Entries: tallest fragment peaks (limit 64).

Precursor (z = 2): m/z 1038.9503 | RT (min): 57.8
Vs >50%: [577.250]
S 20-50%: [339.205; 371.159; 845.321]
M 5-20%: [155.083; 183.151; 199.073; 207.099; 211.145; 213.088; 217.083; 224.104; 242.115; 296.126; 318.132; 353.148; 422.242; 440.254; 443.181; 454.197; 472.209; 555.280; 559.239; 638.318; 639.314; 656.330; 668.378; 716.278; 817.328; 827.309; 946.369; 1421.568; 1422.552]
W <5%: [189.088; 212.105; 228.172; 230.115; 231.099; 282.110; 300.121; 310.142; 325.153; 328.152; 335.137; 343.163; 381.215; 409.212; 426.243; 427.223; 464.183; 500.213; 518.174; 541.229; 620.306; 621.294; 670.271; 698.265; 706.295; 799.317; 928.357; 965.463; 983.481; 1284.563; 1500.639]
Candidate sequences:
1. ESPLQTPTEDGSEEPGSETS - 90%
PTMs: none | Formula: C83H129N21O41 | Bond coverage: 8 of 19 | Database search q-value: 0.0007 | Protein match: Microtubule-associated protein tau (MAPT, P10636) | Residues: 45-64 | Taxon: Homo sapiens | Termini: one end was not made by the enzyme | Order not fixed by the main ion series: E1-S2, P3-L4, P7-E9, D10-E13, P15-E18, T19-S20
Peak labels: 207.099: y2, 577.250: y6, 706.295: y7, 1421.568: y14, 217.083: b2, 427.223: b4, 555.280: b5, 656.330: b6, 983.481: b9, 1500.639: b14, 318.132: y3-H2O, 559.239: y6-H2O, 817.328: y8-H2O, 199.073: b2-H2O, 296.126: b3-H2O, 409.212: b4-H2O, 638.318: b6-H2O, 965.463: b9-H2O, 189.088: a2, 155.083: internal-PG, 183.151: internal-PL-CO, 211.145: internal-PL, 212.105: internal-QT-H2O, 213.088: internal-TE-H2O, 224.104: internal-PGS-H2O, 230.115: internal-QT, 231.099: internal-TE, 242.115: internal-PGS, 310.142: internal-PTE-H2O, 328.152: internal-PTE, 339.205: internal-PLQ, 371.159: internal-EPGS, 440.254: internal-PLQT, 443.181: internal-PTED, 472.209: internal-PGSET

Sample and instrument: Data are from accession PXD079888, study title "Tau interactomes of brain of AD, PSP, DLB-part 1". In terms of species, the sample is from Homo sapiens. Conditions of this sample: material: postmortem brain; clinical group: progressive supranuclear palsy; treatment: pull-down with T18 anti-misfolded tau antibody. Digested with trypsin. Fragmentation: HCD; instrument: Q Exactive.